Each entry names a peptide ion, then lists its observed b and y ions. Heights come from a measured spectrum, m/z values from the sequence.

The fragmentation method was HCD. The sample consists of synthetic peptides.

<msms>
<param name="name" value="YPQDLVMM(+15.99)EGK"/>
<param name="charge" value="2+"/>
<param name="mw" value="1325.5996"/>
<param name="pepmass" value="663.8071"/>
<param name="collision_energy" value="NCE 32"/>
<moz>147.113 204.134 261.123 333.177 355.664 389.182 480.212 504.209 533.749 582.275 611.253 617.293 710.321 716.361 823.405 847.402 938.432 994.437 1066.491 1123.480 1163.543</moz>
<intensity>6 26 19 14 1 7 20 13 3 100 42 5 27 6 18 3 45 1 23 1 7</intensity>
<ion>"y1+" "y2+" "b2+" "y3+" "y6++" "b3+" "y4+" "b4+" "y9++" "y10++" "y5+" "b5+" "y6+" "b6+" "y7+" "b7+" "y8+" "b8+" "y9+" "b9+" "y10+"</ion>
</msms>

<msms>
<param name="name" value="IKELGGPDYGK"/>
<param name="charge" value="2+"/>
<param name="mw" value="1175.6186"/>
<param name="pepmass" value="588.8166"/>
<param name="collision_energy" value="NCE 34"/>
<moz>147.113 204.134 242.186 290.142 318.653 367.198 371.229 482.225 484.313 532.275 541.334 579.277 598.356 636.299 693.320 806.404 810.436 935.447 973.499 1030.520 1063.542</moz>
<intensity>15 27 35 1 1 65 44 4 5 62 2 30 2 33 94 75 8 100 1 1 12</intensity>
<ion>"y1+" "y2+" "b2+" "y5++" "y6++" "y3+" "b3+" "y4+" "b4+" "y10++" "b5+" "y5+" "b6+" "y6+" "y7+" "y8+" "b8+" "y9+" "b9+" "b10+" "y10+"</ion>
</msms>

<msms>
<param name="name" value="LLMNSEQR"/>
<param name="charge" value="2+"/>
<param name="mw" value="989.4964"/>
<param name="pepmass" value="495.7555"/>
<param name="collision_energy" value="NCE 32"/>
<moz>175.119 227.175 303.178 317.151 358.216 382.671 432.220 439.213 519.252 633.295 764.336 877.420</moz>
<intensity>11 28 12 1 1 3 3 1 14 42 100 18</intensity>
<ion>"y1+" "b2+" "y2+" "y5++" "b3+" "y6++" "y3+" "y7++" "y4+" "y5+" "y6+" "y7+"</ion>
</msms>

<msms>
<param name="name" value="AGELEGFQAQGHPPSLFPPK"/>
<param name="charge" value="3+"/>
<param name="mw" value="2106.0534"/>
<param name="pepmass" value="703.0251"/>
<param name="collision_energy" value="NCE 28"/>
<moz>129.066 147.113 171.113 244.166 258.108 341.218 371.193 500.235 602.827 638.346 702.375 775.909 804.420 868.941 882.508 925.483 990.005</moz>
<intensity>40 32 37 46 100 98 28 12 8 43 22 15 95 83 47 34 13</intensity>
<ion>"b2+" "y1+" "y3++" "y2+" "b3+" "y3+" "b4+" "b5+" "y11++" "y12++" "y13++" "y14++" "y15++" "y16++" "y8+" "y17++" "y18++"</ion>
</msms>

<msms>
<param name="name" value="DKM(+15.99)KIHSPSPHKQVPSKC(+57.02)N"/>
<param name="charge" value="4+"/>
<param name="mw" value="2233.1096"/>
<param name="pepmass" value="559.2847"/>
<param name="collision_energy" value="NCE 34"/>
<moz>133.061 244.129 293.091 303.139 316.675 385.205 421.186 428.721 460.235 468.247 480.750 510.933 519.260 543.956 569.290 597.806 605.271 615.325 632.344 637.819 641.322 648.016 664.336 689.848 701.359 701.867 704.340 733.364 765.896 832.398 856.435</moz>
<intensity>16 14 25 14 3 22 8 32 6 31 27 24 5 30 6 16 100 9 6 24 7 8 18 37 5 7 19 21 4 7 5</intensity>
<ion>"y1+" "b2+" "y2+" "y5++" "b5++" "b6++" "y3+" "b7++" "y12+++" "b12+++" "y8++" "b13+++" "b4+" "b14+++" "b10++" "y10++" "y5+" "y16+++" "b5+" "b11++" "y11++" "b17+++" "y17+++" "y12++" "b18+++" "b12++" "y6+" "y13++" "b13++" "y7+" "b7+"</ion>
</msms>

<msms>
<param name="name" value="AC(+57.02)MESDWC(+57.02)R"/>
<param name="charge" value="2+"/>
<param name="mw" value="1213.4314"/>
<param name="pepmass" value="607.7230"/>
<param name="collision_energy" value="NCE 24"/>
<moz>175.119 232.075 335.150 363.116 492.158 521.229 572.204 579.190 636.256 694.217 723.288 852.331 880.296 983.371 1040.327 1143.402</moz>
<intensity>4 67 6 10 8 12 21 1 10 2 40 48 1 100 1 1</intensity>
<ion>"y1+" "b2+" "y2+" "b3+" "b4+" "y3+" "y8++" "b5+" "y4+" "b6+" "y5+" "y6+" "b7+" "y7+" "b8+" "y8+"</ion>
</msms>

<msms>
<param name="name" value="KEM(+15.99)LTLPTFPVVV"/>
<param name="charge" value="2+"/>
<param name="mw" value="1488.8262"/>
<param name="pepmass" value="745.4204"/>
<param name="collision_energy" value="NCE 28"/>
<moz>118.086 217.155 413.276 518.264 539.286 560.344 587.812 619.312 637.347 686.881 732.396 758.445 871.529 930.496 1077.565 1273.686</moz>
<intensity>5 51 82 4 9 10 62 7 22 22 52 31 5 15 100 35</intensity>
<ion>"y1+" "y2+" "y4+" "b4+" "b9++" "y5+" "b10++" "b5+" "b11++" "b12++" "b6+" "y7+" "y8+" "b8+" "b9+" "b11+"</ion>
</msms>

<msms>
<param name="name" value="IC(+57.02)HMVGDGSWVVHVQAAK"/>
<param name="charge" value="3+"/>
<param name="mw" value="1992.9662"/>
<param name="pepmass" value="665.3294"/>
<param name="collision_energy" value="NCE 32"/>
<moz>147.113 218.150 274.122 289.187 327.190 376.724 407.173 411.181 417.246 426.259 479.199 516.314 519.298 542.221 562.814 572.239 591.325 621.773 641.290 648.838 653.373 677.349 698.311 726.883 739.837 752.441 789.371 792.404 813.338 851.510 860.933 870.360 888.919 924.438 940.948 957.392 1037.589 1124.621 1143.471 1181.643 1242.539 1296.670 1341.608 1353.691 1452.759 1583.800</moz>
<intensity>35 18 25 19 39 26 3 68 31 13 2 48 11 30 4 8 15 2 29 6 100 27 4 29 8 95 3 24 11 46 33 19 6 2 2 33 13 2 14 6 9 3 7 10 8 1</intensity>
<ion>"y1+" "y2+" "b2+" "y3+" "y6++" "y7++" "b7++" "b3+" "y4+" "y8++" "b9++" "y5+" "y9++" "b4+" "y10++" "b10++" "y11++" "b11++" "b5+" "y12++" "y6+" "y13++" "b6+" "y14++" "b13++" "y7+" "b14++" "y15++" "b7+" "y8+" "y16++" "b8+" "b16++" "b17++" "y17++" "b9+" "y9+" "y10+" "b10+" "y11+" "b11+" "y12+" "b12+" "y13+" "y14+" "y15+"</ion>
</msms>

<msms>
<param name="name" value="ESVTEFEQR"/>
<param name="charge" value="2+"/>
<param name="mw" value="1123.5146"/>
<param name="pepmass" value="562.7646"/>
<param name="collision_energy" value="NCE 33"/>
<moz>175.119 217.082 290.148 303.178 316.150 405.193 417.198 432.220 454.727 546.241 579.289 693.309 708.331 809.379 908.447 995.479</moz>
<intensity>11 13 1 27 1 2 1 18 1 1 72 1 52 100 19 6</intensity>
<ion>"y1+" "b2+" "y4++" "y2+" "b3+" "y6++" "b4+" "y3+" "y7++" "b5+" "y4+" "b6+" "y5+" "y6+" "y7+" "y8+"</ion>
</msms>

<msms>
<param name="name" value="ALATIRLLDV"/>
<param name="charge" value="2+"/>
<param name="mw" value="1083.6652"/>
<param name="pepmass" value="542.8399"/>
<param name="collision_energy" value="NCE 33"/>
<moz>118.086 185.128 233.113 256.166 357.213 615.382 626.398 728.466 739.482 829.514 852.567 900.551 967.594 1013.635</moz>
<intensity>6 42 13 5 2 10 5 16 6 41 11 100 9 2</intensity>
<ion>"y1+" "b2+" "y2+" "b3+" "b4+" "y5+" "b6+" "y6+" "b7+" "y7+" "b8+" "y8+" "b9+" "y9+"</ion>
</msms>

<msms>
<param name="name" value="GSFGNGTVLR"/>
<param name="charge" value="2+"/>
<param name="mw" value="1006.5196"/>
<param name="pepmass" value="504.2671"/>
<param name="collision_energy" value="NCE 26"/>
<moz>145.061 175.119 288.203 292.129 349.151 387.271 432.240 475.756 488.319 545.341 659.383 716.405 863.473</moz>
<intensity>6 18 10 4 10 13 55 8 14 56 43 100 21</intensity>
<ion>"b2+" "y1+" "y2+" "b3+" "b4+" "y3+" "y8++" "y9++" "y4+" "y5+" "y6+" "y7+" "y8+"</ion>
</msms>